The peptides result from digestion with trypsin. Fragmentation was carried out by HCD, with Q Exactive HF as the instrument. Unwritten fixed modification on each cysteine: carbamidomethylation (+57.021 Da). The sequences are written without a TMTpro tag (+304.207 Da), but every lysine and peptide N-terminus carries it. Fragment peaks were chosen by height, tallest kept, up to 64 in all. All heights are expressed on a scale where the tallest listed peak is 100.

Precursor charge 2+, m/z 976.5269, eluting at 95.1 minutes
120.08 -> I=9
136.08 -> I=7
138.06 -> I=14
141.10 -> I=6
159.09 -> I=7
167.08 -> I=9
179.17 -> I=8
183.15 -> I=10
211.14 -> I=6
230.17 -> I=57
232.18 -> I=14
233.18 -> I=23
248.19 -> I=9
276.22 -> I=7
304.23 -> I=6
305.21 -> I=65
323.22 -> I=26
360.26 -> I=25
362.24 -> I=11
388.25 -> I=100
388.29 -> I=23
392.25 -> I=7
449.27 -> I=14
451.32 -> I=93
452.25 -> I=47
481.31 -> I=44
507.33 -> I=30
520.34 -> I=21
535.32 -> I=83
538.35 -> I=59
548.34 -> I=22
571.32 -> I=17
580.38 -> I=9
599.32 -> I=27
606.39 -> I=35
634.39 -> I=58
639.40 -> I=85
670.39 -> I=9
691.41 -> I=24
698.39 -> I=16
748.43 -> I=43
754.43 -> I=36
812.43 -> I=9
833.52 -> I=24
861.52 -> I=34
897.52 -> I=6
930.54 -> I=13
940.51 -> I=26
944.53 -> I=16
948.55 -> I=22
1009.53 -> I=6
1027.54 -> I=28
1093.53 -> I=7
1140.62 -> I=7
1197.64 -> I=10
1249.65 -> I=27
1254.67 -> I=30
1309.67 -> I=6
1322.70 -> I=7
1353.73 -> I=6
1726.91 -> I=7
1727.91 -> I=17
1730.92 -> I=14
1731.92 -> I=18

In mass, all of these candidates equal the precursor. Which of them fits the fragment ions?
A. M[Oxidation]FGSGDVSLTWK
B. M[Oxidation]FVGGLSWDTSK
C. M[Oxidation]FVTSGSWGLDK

The answer is B, M[Oxidation]FVGGLSWDTSK.

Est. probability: 99%
Identified fragments: 120.08 (Imm-F) | 159.09 (Imm-W) | 305.21 (intact tag) | 451.32 (y1) | 452.25 (b1) | 520.34 (y2-H2O) | 535.32 (b2-CH4SO) | 538.35 (y2) | 571.32 (a2) | 599.32 (b2) | 634.39 (b3-CH4SO) | 639.40 (y3) | 670.39 (a3) | 691.41 (b4-CH4SO) | 698.39 (b3) | 748.43 (b5-CH4SO) | 754.43 (y4) | 812.43 (b5) | 861.52 (b6-CH4SO) | 940.51 (y5) | 944.53 (precursor-CH4SO++) | 948.55 (b7-CH4SO) | 1009.53 (y6-H2O) | 1027.54 (y6) | 1140.62 (y7) | 1197.64 (y8) | 1249.65 (b9-CH4SO) | 1254.67 (y9) | 1353.73 (y10)